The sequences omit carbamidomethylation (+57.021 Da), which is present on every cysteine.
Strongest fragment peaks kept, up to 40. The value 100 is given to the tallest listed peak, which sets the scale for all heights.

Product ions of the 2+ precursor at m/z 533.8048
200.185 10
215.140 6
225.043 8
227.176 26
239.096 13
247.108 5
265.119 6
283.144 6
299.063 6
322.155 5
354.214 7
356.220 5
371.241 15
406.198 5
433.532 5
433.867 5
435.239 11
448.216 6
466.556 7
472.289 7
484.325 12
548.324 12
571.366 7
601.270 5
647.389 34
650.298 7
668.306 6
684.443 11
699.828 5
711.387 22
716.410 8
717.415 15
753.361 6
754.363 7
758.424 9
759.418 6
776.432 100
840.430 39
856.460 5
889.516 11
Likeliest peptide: LIEYLLM[Oxidation]R, 99%
PTMs: oxidation on M7
Calculated monoisotopic mass: 1065.5893 Da
Precursor error: +5.4 ppm
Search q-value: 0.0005
Precursor neutral mass: 1065.595 Da
Order not fixed by the main ion series: M7-R8
Fragment matches:
| m/z | ion |
|---|---|
| 322.155 | y2 |
| 435.239 | y3 |
| 548.324 | y4 |
| 711.387 | y5 |
| 840.430 | y6 |
| 227.176 | b2 |
| 356.220 | b3 |
| 371.241 | y3-CH4SO |
| 484.325 | y4-CH4SO |
| 647.389 | y5-CH4SO |
| 776.432 | y6-CH4SO |
| 889.516 | y7-CH4SO |
| 406.198 | IEY internal |

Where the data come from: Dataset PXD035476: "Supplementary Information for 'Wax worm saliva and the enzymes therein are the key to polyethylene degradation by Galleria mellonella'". The analysed material came from Galleria mellonella. Saliva diluted in Tris-Cl/NaCl/DTT/glycerol buffer; tryptic peptides separated on Easy-nLC 1000 with PepMap C18 (15 cm), 60 min gradient; Q Exactive HF, data-dependent top-15 HCD, positive mode; Sequest/Proteome Discoverer search. The sample: material: saliva; time: larva; medium: beeswax. The proteins underwent trypsin digestion. Instrument for these spectra: Q Exactive HF.